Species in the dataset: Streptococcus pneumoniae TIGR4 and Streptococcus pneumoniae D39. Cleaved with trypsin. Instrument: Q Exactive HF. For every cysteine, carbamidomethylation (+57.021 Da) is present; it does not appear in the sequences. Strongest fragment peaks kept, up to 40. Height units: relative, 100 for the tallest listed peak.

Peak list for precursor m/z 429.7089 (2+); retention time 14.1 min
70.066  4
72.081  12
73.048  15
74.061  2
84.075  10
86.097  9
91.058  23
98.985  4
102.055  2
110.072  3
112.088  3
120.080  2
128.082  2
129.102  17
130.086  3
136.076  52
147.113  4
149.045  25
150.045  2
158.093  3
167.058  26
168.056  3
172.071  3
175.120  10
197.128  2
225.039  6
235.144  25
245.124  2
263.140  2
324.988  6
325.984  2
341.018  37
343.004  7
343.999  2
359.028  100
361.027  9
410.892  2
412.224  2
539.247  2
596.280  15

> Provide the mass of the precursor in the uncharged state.
The neutral mass is 857.403 Da, from (m/z − 1.00728) × 2.

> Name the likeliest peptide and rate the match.
- YVGNYSR (prob. 90%)

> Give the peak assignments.
72.081: imm. V
112.088: imm. R-NH3
136.076: imm. Y
158.093: y1-NH3
175.120: y1
235.144: a2
245.124: b2-H2O
263.140: b2
539.247: y4
596.280: y5

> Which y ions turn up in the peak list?
y1, y4 and y5.